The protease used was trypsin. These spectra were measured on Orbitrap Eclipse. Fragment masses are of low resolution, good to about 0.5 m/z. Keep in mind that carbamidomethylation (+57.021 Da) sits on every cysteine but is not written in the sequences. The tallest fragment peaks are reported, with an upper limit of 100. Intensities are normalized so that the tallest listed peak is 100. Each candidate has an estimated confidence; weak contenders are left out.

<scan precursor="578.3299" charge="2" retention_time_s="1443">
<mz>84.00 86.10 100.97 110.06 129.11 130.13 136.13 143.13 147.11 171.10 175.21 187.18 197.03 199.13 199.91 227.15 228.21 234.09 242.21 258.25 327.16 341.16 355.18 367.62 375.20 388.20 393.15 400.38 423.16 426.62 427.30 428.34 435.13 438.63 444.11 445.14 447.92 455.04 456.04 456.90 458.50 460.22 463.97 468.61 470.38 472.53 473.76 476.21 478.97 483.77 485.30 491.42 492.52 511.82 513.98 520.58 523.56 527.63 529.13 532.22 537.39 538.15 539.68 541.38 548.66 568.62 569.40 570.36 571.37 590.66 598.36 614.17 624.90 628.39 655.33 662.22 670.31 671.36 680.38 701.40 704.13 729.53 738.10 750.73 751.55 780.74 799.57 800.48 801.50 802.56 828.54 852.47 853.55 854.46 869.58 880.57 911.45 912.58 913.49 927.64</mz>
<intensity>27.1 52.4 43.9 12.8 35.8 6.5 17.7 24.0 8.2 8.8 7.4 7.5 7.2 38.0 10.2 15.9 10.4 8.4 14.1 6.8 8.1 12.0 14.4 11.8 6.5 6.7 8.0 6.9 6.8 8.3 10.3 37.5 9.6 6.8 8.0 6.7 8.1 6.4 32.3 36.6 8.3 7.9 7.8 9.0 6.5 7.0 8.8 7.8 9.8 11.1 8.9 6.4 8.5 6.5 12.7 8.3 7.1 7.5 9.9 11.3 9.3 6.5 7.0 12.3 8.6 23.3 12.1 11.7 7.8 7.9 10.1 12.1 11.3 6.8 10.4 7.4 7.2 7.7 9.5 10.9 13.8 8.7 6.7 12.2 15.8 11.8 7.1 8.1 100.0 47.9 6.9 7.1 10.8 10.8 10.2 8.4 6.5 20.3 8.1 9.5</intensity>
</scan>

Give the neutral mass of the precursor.
1154.645 Da. Working: subtract the proton mass 1.00728 from the m/z, then multiply by 2.

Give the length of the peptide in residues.
Residues: 10.

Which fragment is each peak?
y1 +K at 147.11, y3 +HG at 341.16, y4 +S at 428.34, y5 +I at 541.38, y7 +PY at 801.50, b2 +LL at 227.15, b3 +Q at 355.18, y1-H2O at 129.11, y2-NH3 at 187.18, y8-H2O at 911.45, b4-NH3 at 435.13, b5-NH3 at 598.36, a2 at 199.13, a3 at 327.16, Imm-H at 110.06, Imm-Y at 136.13, y7 isotope at 802.56

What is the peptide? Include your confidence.
1. LLQPYISHGK	99%